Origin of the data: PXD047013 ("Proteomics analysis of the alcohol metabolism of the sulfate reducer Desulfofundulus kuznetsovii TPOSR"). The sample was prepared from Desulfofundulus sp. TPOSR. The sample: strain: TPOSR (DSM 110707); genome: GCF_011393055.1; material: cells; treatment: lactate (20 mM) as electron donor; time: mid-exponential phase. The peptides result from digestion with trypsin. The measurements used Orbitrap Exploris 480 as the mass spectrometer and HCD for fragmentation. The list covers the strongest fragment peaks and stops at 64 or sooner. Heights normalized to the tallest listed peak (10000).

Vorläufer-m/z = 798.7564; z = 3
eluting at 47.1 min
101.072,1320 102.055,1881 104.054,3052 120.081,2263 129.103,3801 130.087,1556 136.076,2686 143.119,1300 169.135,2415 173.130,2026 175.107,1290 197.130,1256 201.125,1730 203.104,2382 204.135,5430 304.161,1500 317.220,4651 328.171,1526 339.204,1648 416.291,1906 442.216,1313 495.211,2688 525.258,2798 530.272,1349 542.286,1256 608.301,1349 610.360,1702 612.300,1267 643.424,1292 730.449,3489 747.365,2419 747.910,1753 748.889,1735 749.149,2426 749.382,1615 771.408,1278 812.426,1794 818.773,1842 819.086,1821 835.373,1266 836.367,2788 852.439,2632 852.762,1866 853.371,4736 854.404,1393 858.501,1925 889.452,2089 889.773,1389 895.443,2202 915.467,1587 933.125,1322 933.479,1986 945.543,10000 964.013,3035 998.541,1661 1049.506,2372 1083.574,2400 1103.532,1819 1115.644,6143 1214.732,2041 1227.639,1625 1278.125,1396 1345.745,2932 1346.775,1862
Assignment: TTYEIMNPVMVGISQSNLVLGK
Probability: 99%
Runners-up: none close
Error: +5.8 ppm
Explained intensity: 57%
Bonds covered: 14 of 21
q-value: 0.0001
From protein: 2-isopropylmalate synthase (leuA, A0A1M6E579)
Protein positions: 309-330
Assignments:
m/z 101.072: immonium Q
m/z 102.055: immonium E
m/z 104.054: immonium M
m/z 129.103: y1-H2O+
m/z 130.087: y1-NH3+
m/z 136.076: immonium Y
m/z 169.135: internal PV-CO
m/z 173.130: internal IS-CO
m/z 175.107: a2+
m/z 197.130: internal PV
m/z 201.125: internal IS
m/z 203.104: b2+
m/z 204.135: y2+
m/z 317.220: y3+
m/z 328.171: internal PVM
m/z 416.291: y4+
m/z 442.216: internal MNPV
m/z 495.211: b4+
m/z 608.301: b5+
m/z 643.424: y6+
m/z 730.449: y7+
m/z 835.373: b7-H2O+
m/z 836.367: b7-NH3+
m/z 853.371: b7+
m/z 858.501: y8+
m/z 945.543: y9+
m/z 1049.506: b9+
m/z 1115.644: y11+
m/z 1214.732: y12+
m/z 1345.745: y13+